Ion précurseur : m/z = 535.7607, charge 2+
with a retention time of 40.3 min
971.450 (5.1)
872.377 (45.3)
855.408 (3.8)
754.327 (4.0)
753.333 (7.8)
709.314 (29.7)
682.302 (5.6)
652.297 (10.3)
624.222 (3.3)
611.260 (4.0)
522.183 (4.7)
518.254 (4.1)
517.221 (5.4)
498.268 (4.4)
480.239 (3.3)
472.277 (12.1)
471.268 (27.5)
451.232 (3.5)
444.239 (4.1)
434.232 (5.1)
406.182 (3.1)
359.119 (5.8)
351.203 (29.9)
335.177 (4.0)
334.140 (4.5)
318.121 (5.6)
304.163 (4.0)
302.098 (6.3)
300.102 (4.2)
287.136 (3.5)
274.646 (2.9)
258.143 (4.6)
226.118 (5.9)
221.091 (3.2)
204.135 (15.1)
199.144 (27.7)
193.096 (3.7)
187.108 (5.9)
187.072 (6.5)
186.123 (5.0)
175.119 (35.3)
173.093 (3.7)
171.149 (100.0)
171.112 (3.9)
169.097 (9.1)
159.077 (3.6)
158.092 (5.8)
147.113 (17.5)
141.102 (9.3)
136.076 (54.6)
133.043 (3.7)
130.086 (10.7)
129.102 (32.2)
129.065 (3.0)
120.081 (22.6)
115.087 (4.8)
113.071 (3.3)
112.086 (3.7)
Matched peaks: 120.08 is imm(F) | 129.10 is y1-H2O | 130.09 is y1-NH3 | 136.08 is imm(Y) | 147.11 is y1 | 159.08 is internal GE-CO | 171.15 is a2 | 186.12 is y2-H2O | 187.07 is internal GE | 187.11 is y2-NH3 | 193.10 is internal YG-CO | 199.14 is b2 | 204.14 is y2 | 221.09 is internal YG | 302.10 is internal DGE | 334.14 is internal GEF | 351.20 is y3 | 359.12 is internal GDGE | 652.30 is y6 | 709.31 is y7 | 872.38 is y8 | 971.45 is y9
Proposed sequence: VVYGDGEFGK (prob. 0.99)
Elemental formula: C49H71N11O16
Calculated monoisotopic mass: 1069.5080 Da
Precursor mass error: -1.1 ppm
Explained intensity: 66%
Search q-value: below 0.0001
From protein: Amidohydrolase 3 domain-containing protein (Rmet_5313, Q1LCF4)
Protein positions: 534-543
Organism: Cupriavidus metallidurans
Observed mass: 1069.507 Da
Residues whose order the peaks leave open: D5-E7

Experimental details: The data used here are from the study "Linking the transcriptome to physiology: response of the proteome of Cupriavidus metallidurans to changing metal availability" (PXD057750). In terms of species, the sample is from Cupriavidus metallidurans CH34. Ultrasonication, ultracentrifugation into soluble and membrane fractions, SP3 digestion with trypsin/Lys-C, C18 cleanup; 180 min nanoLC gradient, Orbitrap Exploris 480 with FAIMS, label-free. Sample details: medium: Tris-buffered mineral salt medium with sodium gluconate. Enzyme: trypsin. MS/MS on Orbitrap Exploris 480, fragmentation by HCD.